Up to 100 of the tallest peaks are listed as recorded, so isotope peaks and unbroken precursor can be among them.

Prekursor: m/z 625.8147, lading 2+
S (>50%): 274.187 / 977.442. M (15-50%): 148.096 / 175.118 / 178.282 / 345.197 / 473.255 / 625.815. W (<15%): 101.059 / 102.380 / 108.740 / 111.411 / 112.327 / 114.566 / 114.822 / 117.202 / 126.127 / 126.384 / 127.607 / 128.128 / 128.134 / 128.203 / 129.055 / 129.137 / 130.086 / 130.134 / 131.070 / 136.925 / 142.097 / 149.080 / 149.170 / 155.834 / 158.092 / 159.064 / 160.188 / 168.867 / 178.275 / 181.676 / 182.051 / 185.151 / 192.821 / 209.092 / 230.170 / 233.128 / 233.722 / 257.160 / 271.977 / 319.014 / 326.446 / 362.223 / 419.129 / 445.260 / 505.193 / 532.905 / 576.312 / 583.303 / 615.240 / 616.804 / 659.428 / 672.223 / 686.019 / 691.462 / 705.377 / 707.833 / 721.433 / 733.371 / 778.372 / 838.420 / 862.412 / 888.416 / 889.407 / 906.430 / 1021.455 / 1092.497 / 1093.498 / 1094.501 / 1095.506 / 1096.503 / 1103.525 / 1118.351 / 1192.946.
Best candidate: (+229.16)-DQPYEDVR
Confidence: confident
Calculated mass: 1249.6142 Da; Precursor error: +0.5 ppm; Share of listed intensity explained: 64%; Bond coverage: 6 of 7; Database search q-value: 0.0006; Observed mass: 1249.615 Da; Specificity: one end was not made by the enzyme; Order not shown by the fragments: P3-Y4
Peaks accounted for: {"274.187": "y2", "977.442": "b6", "625.815": "precursor++", "473.255": "b2", "175.118": "y1", "345.197": "b1", "906.430": "y7", "129.137": "reporter", "445.260": "a2", "130.134": "reporter", "128.128": "reporter", "230.170": "whole tag", "126.127": "reporter", "128.134": "reporter", "778.372": "y6", "889.407": "y7-NH3", "616.804": "precursor-H2O++", "257.160": "y2-NH3", "733.371": "b4", "505.193": "internal PYED", "862.412": "b5", "705.377": "a4", "158.092": "y1-NH3", "888.416": "y7-H2O"}

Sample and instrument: Organisms in this study: Canis lupus familiaris and Angiostrongylus vasorum. ProteoMiner enrichment, reduction/alkylation, TMT10plex N-terminal labelling, pooling, trypsin digestion, HPG-ALD polymer negative selection (TAILS), C18 cleanup; nanoLC C18 Orbitrap Fusion Lumos DDA, HCD, positive mode. Recorded for this sample: material: serum; health: healthy; tmt channels: Angiostrongylus vasorum ESP-treated and PBS control, 5 dogs each; extract: post-polymer N-terminal peptides (TAILS). Proteins were proteolysed with trypsin. The peptide ions were fragmented by HCD; the mass spectrometer was Orbitrap Fusion Lumos.